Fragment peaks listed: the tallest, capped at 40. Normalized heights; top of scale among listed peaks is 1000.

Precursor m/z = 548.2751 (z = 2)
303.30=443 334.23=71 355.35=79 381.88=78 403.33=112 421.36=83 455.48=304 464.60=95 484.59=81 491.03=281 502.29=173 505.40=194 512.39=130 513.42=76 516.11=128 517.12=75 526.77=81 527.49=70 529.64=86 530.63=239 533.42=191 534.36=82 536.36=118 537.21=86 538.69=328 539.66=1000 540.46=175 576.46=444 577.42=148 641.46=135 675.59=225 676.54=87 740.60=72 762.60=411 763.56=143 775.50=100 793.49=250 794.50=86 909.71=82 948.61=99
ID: DAFSVASDKR (confidence 99%)
Modifications: none
Calculated mass: 1094.5356 Da
Mass error: +0.0 ppm
Matched intensity: 66%
Cleavages seen: 7 of 9
Marked peaks:
- y(2), 303.30
- y(4), 505.40
- y(5), 576.46
- y(6), 675.59
- y(7), 762.60
- y(7)(2+), 381.88
- y(8), 909.71
- y(8)(2+), 455.48
- y(9)(2+), 491.03
- b(3), 334.23
- b(4), 421.36
- b(8), 793.49
- b(4)-H2O, 403.33
- b(5)-H2O, 502.29
- b(8)-H2O, 775.50
- precursor-H2O(2+), 539.66
- y(5)+i, 577.42
- y(6)+i, 676.54
- y(7)+i, 763.56
- b(8)+i, 794.50

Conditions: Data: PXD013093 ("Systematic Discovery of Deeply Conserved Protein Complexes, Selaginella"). The sample is from Selaginella moellendorffii. The sample: run type: fraction series; material: green tissue; extract: native protein extract, size exclusion chromatography; fraction: SEC fraction 20. The digestion used trypsin. Analysis was carried out on Orbitrap Fusion Lumos. Expect fragment mass errors of up to 0.5 m/z.